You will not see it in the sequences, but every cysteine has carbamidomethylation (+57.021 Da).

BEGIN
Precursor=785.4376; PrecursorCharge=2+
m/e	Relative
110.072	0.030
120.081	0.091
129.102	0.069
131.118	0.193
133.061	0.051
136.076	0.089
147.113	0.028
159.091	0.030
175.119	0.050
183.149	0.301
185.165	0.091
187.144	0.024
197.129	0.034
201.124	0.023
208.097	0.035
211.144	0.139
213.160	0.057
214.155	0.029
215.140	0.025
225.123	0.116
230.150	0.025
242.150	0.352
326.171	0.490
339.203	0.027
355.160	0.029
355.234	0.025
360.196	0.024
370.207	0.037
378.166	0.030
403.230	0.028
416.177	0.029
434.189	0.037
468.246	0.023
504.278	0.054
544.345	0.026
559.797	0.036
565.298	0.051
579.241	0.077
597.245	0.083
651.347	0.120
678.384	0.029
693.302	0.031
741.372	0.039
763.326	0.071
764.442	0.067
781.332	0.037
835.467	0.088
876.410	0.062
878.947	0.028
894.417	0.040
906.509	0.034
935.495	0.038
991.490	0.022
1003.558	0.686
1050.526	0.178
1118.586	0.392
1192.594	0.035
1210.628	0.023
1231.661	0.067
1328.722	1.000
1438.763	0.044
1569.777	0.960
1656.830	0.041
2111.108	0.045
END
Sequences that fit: {"LQPIDPAAIFTQGAK": 0.99}
PTMs: none | Molecular formula: C72H116N18O21 | Theoretical neutral mass: 1568.8562 Da | Mass error: +2.8 ppm | Measured neutral mass: 1568.861 Da | Stretches of unproven order: L1-Q2, A8-I9, Q12-A14
Peak identities: {"y1": 147.11, "y4": 403.23, "y5": 504.28, "y6": 651.35, "y8": 835.47, "y9": 906.51, "y10": 1003.56, "y11": 1118.59, "y11++": 559.80, "y12": 1231.66, "y13": 1328.72, "b2": 242.15, "b3": 339.20, "y1-H2O": 129.10, "y2-NH3": 201.12, "y14-H2O": 1438.76, "b2-NH3": 225.12, "a2": 214.16, "PI-CO internal": 183.15, "PI internal": 211.14, "PID internal": 326.17, "DPAA internal": 355.16, "PIDPAA internal": 565.30, "imm F": 120.08}

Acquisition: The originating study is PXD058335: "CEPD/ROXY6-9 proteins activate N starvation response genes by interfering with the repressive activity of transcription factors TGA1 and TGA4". Derived from Arabidopsis thaliana. Sample conditions: strain: Col-0; material: root; treatment: biotin 150 µM, 1 h; extract: streptavidin pull-down of biotinylated proteins. Digestion was done with trypsin. Spectra from Q Exactive HF. Multiply charged fragments may be listed at their singly charged m/z, since the data were charge-deconvoluted.